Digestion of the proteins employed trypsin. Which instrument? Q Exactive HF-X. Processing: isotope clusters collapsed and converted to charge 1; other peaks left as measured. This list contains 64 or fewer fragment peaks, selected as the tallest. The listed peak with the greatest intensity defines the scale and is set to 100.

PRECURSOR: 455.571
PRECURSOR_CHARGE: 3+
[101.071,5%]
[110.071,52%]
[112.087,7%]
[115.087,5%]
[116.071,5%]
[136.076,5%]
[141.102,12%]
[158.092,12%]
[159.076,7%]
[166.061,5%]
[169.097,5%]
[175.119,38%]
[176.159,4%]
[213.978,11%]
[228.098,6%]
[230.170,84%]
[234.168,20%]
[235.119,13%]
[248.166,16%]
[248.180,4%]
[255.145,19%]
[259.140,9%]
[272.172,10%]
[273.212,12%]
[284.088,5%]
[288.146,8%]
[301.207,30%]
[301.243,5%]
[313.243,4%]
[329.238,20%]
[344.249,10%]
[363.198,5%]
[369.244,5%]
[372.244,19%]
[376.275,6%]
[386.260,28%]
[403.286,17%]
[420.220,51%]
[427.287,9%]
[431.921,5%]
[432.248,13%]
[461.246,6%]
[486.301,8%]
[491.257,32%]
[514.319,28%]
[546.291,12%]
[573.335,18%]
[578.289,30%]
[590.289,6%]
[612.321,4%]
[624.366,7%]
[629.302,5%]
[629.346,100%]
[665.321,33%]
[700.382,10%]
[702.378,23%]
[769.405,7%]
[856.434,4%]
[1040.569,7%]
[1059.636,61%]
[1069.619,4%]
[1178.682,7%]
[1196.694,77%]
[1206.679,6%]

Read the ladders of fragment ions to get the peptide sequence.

From precursor m/z 455.571 and charge 3+, the neutral mass comes to 1363.691 Da.

y ions in order from the C-terminus, measured from water plus a proton (19.018):
y1 175.119: +156.101 = R
y3 363.198: +188.079 = possibly G + M, or S + T
y4 420.220: +57.022 = G
y5 491.257: +71.037 = A
y6 578.289: +87.032 = S
y7 665.321: +87.032 = S
The whole peptide (MH+) lies 699.38 above the last y ion, matching an unread stretch

The b ions, taken from the N-terminus, build up from a proton (1.007):
b1 329.238: +328.231 = V with the terminal +229.16
b2 386.260: +57.022 = G
b3 514.319: +128.059 = Q
b4 629.346: +115.027 = D
b5 700.382: +71.036 = A

Result: (+229.16)-VGQDASSAG{188.079}R, incomplete where a mass is shown.

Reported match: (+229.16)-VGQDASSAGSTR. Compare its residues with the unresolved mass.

- ST: calculated 188.080, observed 188.079
Its calculated mass is 1363.689 Da, and the precursor gives 1363.691.

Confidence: firm
Marked peaks: 101.07 imm(Q), 112.09 imm(R-NH3), 158.09 y1-NH3, 175.12 y1, 230.17 intact tag, 259.14 y2-NH3, 301.24 a1, 329.24 b1, 363.20 y3, 386.26 b2, 420.22 y4, 491.26 y5, 514.32 b3, 578.29 y6, 612.32 b4-NH3, 629.35 b4, 665.32 y7, 700.38 b5, 769.41 b6-H2O, 856.43 b7-H2O